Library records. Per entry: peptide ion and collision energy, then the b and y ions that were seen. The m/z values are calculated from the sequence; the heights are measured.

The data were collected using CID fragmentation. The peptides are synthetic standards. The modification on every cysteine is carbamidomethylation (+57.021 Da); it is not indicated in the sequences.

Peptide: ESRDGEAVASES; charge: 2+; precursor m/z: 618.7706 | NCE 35
(217.08, 22) b2
(235.09, 11) y2
(322.12, 21) y3
(393.16, 31) y4
(458.21, 9) b9 2+
(488.21, 6) b4
(492.23, 14) y5
(501.73, 17) b10 2+
(510.73, 3) y10 2+
(545.23, 11) b5
(554.25, 7) y11 2+
(563.27, 4) y6
(566.25, 50) b11 2+
(674.27, 5) b6
(692.31, 6) y7
(745.31, 5) b7
(844.38, 100) b8
(864.36, 2) y9
(915.42, 46) b9
(1002.45, 27) b10
(1020.46, 4) y10

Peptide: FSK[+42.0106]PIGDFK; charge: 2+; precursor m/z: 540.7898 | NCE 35
(235.11, 3) b2
(294.18, 22) y2
(405.21, 23) b3
(409.21, 1) y3
(423.74, 30) y7 2+
(466.23, 11) y4
(467.26, 10) y8 2+
(579.31, 2) y5
(615.35, 4) b5
(676.37, 100) y6
(787.40, 16) b7
(846.47, 15) y7
(933.50, 3) y8
(934.47, 3) b8

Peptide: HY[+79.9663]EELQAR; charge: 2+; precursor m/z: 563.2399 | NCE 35
(175.12, 9) y1
(246.16, 9) y2
(373.20, 2) y6 2+
(374.21, 18) y3
(376.64, 2) b5 2+
(381.10, 50) b2
(440.67, 1) b6 2+
(476.18, 2) b7 2+
(487.30, 34) y4
(494.71, 4) y7 2+
(510.14, 14) b3
(616.34, 17) y5
(639.18, 22) b4
(745.38, 78) y6
(752.27, 20) b5
(880.32, 16) b6
(951.36, 15) b7
(988.41, 100) y7

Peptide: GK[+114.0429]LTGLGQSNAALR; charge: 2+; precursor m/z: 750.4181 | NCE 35
(288.20, 6) y2
(300.17, 12) b2
(359.24, 8) y3
(413.25, 23) b3
(430.28, 8) y4
(478.76, 2) b9 2+
(514.30, 21) b4
(535.78, 2) b10 2+
(544.32, 11) y5
(571.32, 9) b5
(600.84, 4) y12 2+
(631.35, 31) y6
(684.40, 54) b6
(721.91, 9) y13 2+
(741.43, 52) b7
(759.41, 13) y7
(816.43, 100) y8
(869.48, 15) b8
(929.52, 19) y9
(956.52, 9) b9
(986.54, 68) y10
(1070.56, 6) b10
(1087.59, 71) y11
(1141.60, 7) b11
(1200.67, 42) y12
(1212.63, 6) b12
(1325.72, 11) b13

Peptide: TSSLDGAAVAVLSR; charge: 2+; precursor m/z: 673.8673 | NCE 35
(262.15, 21) y2
(276.12, 1) b3
(375.24, 40) y3
(389.20, 4) b4
(474.30, 49) y4
(504.23, 24) b5
(536.31, 3) y11 2+
(545.34, 100) y5
(561.25, 13) b6
(579.83, 12) y12 2+
(623.34, 4) y13 2+
(632.29, 21) b7
(644.41, 63) y6
(703.33, 13) b8
(715.45, 81) y7
(786.48, 18) y8
(802.39, 27) b9
(843.50, 72) y9
(873.43, 19) b10
(958.53, 67) y10
(972.50, 18) b11
(1071.62, 10) y11
(1085.58, 13) b12
(1158.65, 15) y12
(1172.62, 4) b13

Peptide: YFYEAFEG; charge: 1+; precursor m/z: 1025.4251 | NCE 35
(311.14, 2) b2
(474.20, 2) b3
(552.23, 3) y5
(603.24, 8) b4
(674.28, 21) b5
(715.29, 8) y6
(821.35, 66) b6
(862.36, 6) y7
(950.39, 100) b7